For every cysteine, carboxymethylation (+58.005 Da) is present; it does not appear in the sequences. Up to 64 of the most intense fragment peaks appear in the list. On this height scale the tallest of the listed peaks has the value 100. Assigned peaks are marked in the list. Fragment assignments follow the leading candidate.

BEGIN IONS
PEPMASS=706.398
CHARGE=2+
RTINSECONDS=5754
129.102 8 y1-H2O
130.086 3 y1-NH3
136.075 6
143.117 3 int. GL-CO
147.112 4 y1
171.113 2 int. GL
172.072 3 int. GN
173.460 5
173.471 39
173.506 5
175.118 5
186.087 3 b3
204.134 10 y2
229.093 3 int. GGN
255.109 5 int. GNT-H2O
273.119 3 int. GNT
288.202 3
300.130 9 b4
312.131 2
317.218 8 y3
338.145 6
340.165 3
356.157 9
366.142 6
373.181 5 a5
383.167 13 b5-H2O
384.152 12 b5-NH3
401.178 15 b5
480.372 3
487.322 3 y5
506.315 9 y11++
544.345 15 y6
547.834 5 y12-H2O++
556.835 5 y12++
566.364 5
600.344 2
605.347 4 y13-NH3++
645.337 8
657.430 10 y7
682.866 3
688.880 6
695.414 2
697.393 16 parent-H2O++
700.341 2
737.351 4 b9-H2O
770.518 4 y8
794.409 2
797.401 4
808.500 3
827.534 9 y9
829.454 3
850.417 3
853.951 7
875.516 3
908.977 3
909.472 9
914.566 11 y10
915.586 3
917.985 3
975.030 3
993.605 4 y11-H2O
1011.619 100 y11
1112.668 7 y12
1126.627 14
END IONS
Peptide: AGGNTPSGLLGGLLGK
Probability: 99%
Modified residues: none
Calculated mass: 1410.7831 Da
Cleavages seen: 12 of 15
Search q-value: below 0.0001
Source protein: BPI fold-containing family A member 1 (BPIFA1, Q5XW65)
Organism: Sus scrofa
Precursor neutral mass: 1410.781 Da
Order not fixed by the main ion series: A1-G3, G12-L13

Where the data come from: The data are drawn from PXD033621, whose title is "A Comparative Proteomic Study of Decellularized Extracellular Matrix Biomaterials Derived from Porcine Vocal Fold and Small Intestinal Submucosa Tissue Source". The sample under study is from Sus scrofa. The sample: material: vocal fold; treatment: native (not decellularized). Protease for the digest: trypsin. Mass spectrometer: Orbitrap Fusion.